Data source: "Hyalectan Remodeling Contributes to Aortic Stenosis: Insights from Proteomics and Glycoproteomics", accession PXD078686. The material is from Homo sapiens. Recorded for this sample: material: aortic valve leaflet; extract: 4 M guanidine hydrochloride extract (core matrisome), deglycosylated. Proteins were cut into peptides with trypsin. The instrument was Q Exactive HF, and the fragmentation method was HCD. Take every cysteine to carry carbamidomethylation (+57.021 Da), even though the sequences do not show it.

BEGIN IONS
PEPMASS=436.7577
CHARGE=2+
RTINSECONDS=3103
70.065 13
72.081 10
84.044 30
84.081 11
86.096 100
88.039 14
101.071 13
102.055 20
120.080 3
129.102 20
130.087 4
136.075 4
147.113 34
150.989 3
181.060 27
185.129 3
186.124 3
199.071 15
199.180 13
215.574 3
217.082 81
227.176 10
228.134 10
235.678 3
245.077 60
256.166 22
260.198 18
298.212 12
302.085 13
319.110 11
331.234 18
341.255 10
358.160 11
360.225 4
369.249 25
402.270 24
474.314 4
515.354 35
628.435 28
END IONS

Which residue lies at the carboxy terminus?
Lysine [K].

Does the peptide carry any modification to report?
None to report.

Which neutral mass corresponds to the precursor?
Computed: 871.501 Da. Method: (m/z − 1.00728) × 2.

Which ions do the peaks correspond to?
84.044 -> imm. E-H2O, 84.081 -> imm. K-NH3, 86.096 -> imm. L/I, 88.039 -> a1, 102.055 -> imm. E, 129.102 -> y1-H2O, 130.087 -> y1-NH3, 147.113 -> y1, 185.129 -> int. LA, 199.180 -> int. LL-CO, 217.082 -> a2, 227.176 -> int. LL, 245.077 -> b2, 256.166 -> int. LAA, 260.198 -> y2, 298.212 -> int. LLA, 331.234 -> y3, 358.160 -> b3, 369.249 -> int. LLAA, 402.270 -> y4, 515.354 -> y5, 628.435 -> y6

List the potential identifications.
{"DELLAAIK": "99%"}